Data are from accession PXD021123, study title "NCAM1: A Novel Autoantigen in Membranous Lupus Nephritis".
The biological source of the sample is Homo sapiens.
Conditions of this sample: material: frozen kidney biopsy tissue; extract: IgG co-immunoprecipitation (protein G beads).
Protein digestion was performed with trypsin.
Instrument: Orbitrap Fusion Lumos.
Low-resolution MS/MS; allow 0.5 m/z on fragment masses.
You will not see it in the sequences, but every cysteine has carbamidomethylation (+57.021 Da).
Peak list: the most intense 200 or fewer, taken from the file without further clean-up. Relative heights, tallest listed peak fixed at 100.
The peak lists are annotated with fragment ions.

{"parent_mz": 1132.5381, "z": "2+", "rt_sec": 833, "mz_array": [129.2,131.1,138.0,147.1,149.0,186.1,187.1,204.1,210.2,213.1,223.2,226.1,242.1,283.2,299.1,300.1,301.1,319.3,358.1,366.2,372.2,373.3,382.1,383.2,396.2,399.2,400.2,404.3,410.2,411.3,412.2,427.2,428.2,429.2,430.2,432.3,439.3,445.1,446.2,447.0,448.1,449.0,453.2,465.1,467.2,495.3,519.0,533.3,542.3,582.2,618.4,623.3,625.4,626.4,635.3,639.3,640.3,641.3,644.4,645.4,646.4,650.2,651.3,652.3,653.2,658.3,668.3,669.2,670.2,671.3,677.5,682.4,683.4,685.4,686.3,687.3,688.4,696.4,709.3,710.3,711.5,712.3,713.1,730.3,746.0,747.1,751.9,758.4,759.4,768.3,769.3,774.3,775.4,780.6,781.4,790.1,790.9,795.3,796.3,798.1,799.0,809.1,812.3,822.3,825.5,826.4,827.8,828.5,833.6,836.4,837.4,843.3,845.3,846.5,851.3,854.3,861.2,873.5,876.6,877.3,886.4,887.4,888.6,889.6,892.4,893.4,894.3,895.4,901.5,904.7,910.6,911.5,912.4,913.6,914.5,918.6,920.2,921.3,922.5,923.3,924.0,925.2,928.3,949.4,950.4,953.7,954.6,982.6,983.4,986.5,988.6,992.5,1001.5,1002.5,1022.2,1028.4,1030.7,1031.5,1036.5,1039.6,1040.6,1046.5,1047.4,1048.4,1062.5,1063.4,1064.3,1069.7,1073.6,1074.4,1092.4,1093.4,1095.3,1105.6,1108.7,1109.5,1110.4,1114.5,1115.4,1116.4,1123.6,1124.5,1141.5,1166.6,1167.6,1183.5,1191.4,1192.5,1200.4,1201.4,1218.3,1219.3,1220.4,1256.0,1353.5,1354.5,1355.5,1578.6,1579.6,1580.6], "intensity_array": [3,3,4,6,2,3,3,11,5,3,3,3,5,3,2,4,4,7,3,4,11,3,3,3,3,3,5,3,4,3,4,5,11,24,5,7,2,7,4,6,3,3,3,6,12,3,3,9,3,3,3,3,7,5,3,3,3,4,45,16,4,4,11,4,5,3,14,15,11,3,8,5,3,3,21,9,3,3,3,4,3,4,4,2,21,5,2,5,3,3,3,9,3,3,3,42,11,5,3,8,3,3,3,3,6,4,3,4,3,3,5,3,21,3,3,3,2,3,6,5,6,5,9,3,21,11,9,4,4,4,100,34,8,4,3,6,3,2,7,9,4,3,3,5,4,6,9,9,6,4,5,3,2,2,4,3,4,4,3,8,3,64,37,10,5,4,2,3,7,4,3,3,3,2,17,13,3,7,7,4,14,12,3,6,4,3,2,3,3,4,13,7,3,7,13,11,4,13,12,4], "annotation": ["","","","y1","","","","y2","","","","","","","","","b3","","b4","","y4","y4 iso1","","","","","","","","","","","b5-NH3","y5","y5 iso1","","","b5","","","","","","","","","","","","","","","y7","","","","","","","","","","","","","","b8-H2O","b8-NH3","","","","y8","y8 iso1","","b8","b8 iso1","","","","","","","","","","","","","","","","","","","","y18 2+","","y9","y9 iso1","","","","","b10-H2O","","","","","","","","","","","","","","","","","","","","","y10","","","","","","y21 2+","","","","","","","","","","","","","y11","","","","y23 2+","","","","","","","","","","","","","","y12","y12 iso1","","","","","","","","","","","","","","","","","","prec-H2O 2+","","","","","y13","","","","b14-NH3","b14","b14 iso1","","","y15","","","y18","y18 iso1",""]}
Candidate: GENGSP(+15.99)GAPGAP(+15.99)GHPGPP(+15.99)GPVGPAGK
Match confidence: 0.70
Could also be: none in contention
Neutral mass: 2263.062 Da